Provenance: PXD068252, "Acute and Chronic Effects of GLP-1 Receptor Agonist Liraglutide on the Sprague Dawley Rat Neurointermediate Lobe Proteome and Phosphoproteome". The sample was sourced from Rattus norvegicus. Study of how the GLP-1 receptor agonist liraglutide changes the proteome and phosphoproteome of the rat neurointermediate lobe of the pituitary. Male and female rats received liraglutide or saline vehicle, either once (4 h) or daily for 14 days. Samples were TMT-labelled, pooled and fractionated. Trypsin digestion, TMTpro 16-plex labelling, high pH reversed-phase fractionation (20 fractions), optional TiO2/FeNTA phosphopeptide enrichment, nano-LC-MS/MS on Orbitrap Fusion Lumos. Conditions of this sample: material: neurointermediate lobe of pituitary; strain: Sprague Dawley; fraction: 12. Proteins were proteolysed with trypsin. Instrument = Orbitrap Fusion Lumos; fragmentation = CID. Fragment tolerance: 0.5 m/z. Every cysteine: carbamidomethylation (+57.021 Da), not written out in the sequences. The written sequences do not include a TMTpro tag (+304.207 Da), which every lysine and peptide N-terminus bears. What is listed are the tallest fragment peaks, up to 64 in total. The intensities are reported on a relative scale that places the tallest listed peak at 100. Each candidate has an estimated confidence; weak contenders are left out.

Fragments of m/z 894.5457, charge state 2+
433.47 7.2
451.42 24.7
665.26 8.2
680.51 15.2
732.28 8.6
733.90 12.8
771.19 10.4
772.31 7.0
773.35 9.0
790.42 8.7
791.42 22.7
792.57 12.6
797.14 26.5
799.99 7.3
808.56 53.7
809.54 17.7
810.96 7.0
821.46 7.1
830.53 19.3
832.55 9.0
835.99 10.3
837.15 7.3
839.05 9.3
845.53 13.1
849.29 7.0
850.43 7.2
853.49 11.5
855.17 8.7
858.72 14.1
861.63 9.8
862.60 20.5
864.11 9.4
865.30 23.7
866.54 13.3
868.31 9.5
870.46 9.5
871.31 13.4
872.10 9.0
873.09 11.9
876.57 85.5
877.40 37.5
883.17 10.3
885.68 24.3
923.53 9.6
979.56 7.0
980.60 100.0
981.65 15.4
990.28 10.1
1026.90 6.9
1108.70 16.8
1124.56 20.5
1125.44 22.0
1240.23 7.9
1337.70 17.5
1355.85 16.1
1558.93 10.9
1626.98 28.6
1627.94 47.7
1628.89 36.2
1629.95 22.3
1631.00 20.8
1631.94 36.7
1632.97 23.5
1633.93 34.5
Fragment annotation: 451.42 (y1), 680.51 (y3), 808.56 (y4), 809.54 (y4 isotope), 885.68 (precursor-H2O 2+), 923.53 (y5), 980.60 (b3), 981.65 (b3 isotope), 1108.70 (b4), 1337.70 (b6), 1355.85 (y6)
Sequences that fit: {"QKDQTQK": 0.98}
Molecular formula: C59[13C]21H137N15[15N]6O23
Calculated monoisotopic mass: 1787.0723 Da
Precursor mass error: +2.6 ppm
Share of listed intensity explained: 26%
Bonds covered: 5 of 6
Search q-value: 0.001
Taxon: Rattus norvegicus